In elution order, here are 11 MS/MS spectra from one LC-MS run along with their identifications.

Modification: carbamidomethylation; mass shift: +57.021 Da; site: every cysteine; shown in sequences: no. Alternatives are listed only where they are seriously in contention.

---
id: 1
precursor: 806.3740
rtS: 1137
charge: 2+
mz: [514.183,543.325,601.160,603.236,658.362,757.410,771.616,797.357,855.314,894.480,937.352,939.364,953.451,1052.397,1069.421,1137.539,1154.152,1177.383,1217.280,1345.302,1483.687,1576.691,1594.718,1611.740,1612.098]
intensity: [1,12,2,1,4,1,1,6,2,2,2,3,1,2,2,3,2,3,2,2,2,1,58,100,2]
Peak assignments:
y5: 543.325
y6: 658.362
y7: 757.410
y8: 894.480
y15: 1483.687
b7: 603.236
b9: 855.314
b11: 1069.421
b6-H2O: 514.183
b10-NH3: 937.352
b11-NH3: 1052.397
p-H2O++: 797.357
p: 1611.740
Rank 1: QSGSDGADHVDPASLR
Match probability: 90%

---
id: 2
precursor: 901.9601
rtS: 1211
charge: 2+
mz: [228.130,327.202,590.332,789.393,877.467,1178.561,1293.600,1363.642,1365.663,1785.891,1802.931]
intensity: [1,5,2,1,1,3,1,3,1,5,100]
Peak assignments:
y5: 590.332
y8: 877.467
y11: 1178.561
y13: 1363.642
b2: 228.130
b3: 327.202
p: 1802.931
Rank 1: LNVIANGEDTSVNKNSK
Match probability: 90%

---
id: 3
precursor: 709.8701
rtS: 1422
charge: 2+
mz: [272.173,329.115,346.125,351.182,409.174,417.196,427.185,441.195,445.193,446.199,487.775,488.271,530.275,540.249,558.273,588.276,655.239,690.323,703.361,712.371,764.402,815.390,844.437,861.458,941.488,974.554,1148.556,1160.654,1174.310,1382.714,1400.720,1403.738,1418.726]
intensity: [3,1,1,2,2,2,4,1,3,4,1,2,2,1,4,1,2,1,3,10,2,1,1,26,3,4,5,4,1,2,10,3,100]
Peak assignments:
y6: 764.402
y7: 861.458
y8: 974.554
y8++: 487.775
y10: 1160.654
b3: 346.125
b4: 445.193
b5: 558.273
y7-NH3: 844.437
b4-H2O: 427.185
a4: 417.196
p: 1418.726
Rank 1: EESVLPGQKFER
Match probability: 90%

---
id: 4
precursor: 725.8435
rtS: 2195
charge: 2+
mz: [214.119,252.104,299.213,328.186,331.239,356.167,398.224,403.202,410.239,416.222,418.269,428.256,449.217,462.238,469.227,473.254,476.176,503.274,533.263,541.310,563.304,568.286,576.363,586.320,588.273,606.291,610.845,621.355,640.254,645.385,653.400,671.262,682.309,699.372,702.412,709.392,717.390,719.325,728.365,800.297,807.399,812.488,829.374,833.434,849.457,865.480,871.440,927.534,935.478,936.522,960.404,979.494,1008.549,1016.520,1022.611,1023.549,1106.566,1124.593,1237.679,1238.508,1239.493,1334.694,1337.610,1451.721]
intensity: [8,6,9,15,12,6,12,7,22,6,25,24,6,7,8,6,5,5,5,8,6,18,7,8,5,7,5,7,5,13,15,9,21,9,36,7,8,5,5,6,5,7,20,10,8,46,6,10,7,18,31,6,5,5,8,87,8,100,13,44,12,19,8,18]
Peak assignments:
y5: 682.309
y6: 829.374
y7: 960.404
y9: 1238.508
b3: 328.186
Rank 1: IVDYMFNEYEK
Match probability: 90%
Probably co-isolated: VNITSAYGNISLAK, charge 2, m/z 725.90; its peaks: b2 214.119, y4 418.269, b6 586.320, y7 702.412, y8 865.480, y9 936.522, y10 1023.549, y11 1124.593, y12 1237.679

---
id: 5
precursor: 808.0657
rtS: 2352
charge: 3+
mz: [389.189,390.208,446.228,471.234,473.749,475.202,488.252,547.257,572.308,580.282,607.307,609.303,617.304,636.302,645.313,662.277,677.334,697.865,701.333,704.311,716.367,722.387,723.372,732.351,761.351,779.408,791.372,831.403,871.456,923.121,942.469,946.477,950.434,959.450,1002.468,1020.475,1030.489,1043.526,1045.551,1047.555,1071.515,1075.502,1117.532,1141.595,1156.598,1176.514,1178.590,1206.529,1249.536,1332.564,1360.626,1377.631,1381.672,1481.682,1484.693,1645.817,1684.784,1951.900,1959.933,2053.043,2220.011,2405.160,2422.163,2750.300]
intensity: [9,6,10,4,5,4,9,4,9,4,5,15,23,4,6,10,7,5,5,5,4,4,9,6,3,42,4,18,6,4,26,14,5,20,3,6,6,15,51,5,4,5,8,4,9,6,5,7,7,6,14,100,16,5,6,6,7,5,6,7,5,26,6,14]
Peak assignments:
y4: 488.252
y5: 617.304
y6: 716.367
y7: 831.403
y8: 959.450
y9: 1030.489
y10: 1117.532
y12: 1377.631
b9: 946.477
b9++: 473.749
b10: 1045.551
y4-NH3: 471.234
y12-NH3: 1360.626
y18-H2O: 1959.933
b8-H2O: 871.456
b14-H2O++: 723.372
internal-PYSAQD: 662.277
Rank 1: KMNAMISLGVPYSAQDVENAQR
Match probability: 90%
Probably co-isolated: MEKPNTTFASCLTYGLYNQGK, charge 3, m/z 808.39; its peaks: y7 779.408, y8 942.469, b9 1020.475, y10 1156.598, b13 1481.682, b19 2220.011

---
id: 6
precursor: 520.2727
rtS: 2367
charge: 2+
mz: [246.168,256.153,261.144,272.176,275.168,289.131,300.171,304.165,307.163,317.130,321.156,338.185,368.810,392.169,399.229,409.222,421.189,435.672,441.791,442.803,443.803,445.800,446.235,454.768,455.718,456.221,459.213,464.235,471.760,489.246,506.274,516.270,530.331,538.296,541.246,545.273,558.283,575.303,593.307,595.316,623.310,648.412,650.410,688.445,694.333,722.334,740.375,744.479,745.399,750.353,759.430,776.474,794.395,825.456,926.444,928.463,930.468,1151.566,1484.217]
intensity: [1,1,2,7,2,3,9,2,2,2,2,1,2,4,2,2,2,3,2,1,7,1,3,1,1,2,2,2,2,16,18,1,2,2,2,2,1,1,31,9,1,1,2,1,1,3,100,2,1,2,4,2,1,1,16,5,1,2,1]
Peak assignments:
y2: 338.185
y3: 409.222
y4: 506.274
y5: 593.307
y6: 740.375
y7: 926.444
b2: 300.171
y2-NH3: 321.156
y4-NH3: 489.246
y5-H2O: 575.303
b4-H2O: 516.270
a2: 272.176
internal-WFS: 421.189
Rank 1: LWFSPAYR
Match probability: 99%

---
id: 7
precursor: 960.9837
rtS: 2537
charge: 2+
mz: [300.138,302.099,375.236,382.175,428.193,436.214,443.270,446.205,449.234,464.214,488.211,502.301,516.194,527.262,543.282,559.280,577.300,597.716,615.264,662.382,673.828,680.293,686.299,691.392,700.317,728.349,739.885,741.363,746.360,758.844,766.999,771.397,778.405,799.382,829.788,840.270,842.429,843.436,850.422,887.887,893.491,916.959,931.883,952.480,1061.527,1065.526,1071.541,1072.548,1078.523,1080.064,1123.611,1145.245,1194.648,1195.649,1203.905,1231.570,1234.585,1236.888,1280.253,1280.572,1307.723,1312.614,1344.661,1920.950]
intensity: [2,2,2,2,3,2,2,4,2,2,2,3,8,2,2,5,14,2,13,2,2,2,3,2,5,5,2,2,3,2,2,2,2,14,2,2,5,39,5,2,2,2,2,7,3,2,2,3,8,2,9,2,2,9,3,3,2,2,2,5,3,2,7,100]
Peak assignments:
y3: 375.236
y7: 843.436
y9: 1071.541
y10: 1231.570
y11: 1344.661
b5: 464.214
b6: 577.300
b8: 850.422
b10: 1078.523
y9-H2O++: 527.262
y16-NH3++: 916.959
b5-H2O: 446.205
b6-H2O: 559.280
p-NH3++: 952.480
p: 1920.950
Rank 1: AGTSFIICDIPENQISR
Match probability: 90%
Probably co-isolated: DGEDVVIAPAIPDSDIPAK, charge 2, m/z 961.49; its peaks: b3 302.099, b5 516.194, b6 615.264, b7 728.349, b8 799.382, y8 842.429, y13 1307.723

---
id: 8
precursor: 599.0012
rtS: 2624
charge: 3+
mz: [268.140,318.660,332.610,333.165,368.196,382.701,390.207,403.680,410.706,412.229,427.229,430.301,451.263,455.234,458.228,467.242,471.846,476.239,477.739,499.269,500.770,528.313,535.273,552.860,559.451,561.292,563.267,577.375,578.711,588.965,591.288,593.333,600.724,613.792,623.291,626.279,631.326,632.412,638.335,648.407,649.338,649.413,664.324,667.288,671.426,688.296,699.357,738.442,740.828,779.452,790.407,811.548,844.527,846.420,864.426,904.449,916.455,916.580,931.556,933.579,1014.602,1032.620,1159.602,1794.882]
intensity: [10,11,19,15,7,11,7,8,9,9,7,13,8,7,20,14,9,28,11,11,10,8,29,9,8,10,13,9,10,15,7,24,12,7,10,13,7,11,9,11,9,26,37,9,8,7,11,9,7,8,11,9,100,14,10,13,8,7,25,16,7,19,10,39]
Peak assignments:
y4: 430.301
y5: 577.375
y6: 648.407
y8: 844.527
y9: 931.556
y10: 1032.620
b4: 535.273
b4++: 268.140
b5: 664.324
b7: 864.426
b8++: 476.239
y10-H2O: 1014.602
b7-H2O: 846.420
p-NH3+++: 593.333
internal-PVAFL: 528.313
Rank 1: HFIHEVTSPVAFLGLK
Match probability: 99%

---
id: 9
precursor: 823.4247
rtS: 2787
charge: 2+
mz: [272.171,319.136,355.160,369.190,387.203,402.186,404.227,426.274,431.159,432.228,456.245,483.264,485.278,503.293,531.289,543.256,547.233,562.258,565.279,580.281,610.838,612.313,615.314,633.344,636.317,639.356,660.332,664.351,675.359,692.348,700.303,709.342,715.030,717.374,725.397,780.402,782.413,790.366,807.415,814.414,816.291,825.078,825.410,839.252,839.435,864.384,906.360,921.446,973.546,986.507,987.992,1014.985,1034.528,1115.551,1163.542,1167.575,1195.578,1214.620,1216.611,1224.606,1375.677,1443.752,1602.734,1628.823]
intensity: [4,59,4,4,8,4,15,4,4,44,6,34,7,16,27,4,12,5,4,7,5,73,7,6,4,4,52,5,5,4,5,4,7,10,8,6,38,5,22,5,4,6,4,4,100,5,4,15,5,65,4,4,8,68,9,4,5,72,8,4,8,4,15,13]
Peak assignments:
y2: 272.171
y4: 483.264
y5: 612.313
y6: 725.397
y7: 782.413
y8: 839.435
y9: 986.507
y10: 1115.551
y11: 1214.620
y12++: 664.351
b3: 319.136
b4: 432.228
b5: 531.289
b6: 660.332
b7: 807.415
b9: 921.446
b10: 1034.528
y3-NH3: 369.190
b7-NH3: 790.366
a4: 404.227
a5: 503.293
p-H2O++: 814.414
internal-NIVE: 456.245
Rank 1: GFNIVEFGGIEPNPR
Match probability: 99%

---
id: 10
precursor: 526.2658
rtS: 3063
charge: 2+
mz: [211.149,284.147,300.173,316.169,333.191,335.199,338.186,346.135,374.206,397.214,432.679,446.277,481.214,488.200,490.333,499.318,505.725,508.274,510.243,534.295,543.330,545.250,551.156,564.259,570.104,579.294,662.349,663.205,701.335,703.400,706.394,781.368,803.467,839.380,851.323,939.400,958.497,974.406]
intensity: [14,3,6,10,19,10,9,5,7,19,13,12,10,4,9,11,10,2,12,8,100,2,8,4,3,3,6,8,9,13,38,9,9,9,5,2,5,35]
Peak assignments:
y2: 333.191
y3: 446.277
y4: 543.330
y5: 706.394
y2-NH3: 316.169
b6-H2O: 701.335
internal-LW: 300.173
internal-YPL: 374.206
Rank 1: (-17.03)-QSFYPLWK
Match probability: 99%

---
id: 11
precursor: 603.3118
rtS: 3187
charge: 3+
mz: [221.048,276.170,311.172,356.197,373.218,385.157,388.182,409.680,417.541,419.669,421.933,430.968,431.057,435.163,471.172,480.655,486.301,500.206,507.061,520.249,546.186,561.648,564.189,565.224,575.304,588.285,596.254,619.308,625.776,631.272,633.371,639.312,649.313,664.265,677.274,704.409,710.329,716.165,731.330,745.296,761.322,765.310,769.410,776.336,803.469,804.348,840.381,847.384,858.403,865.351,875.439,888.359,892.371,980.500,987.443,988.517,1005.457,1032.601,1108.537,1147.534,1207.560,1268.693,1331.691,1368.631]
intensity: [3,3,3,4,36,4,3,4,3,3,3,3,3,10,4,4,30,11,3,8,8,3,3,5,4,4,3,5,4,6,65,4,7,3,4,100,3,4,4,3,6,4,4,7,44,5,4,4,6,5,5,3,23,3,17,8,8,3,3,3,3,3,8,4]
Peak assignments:
y2: 276.170
y3: 373.218
y4: 486.301
y5: 633.371
y6: 704.409
y7: 803.469
b9: 892.371
b10: 1005.457
y3-NH3: 356.197
b4-H2O: 311.172
b10-H2O: 987.443
Rank 1: GATVEFGDDIVAFIPTR
Match probability: 90%

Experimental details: Sample: Flavobacterium johnsoniae. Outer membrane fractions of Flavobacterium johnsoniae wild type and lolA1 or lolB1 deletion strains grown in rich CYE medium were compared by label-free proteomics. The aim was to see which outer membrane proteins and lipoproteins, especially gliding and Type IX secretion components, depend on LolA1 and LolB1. The digesting enzyme was trypsin. Acquisition instrument: timsTOF Pro.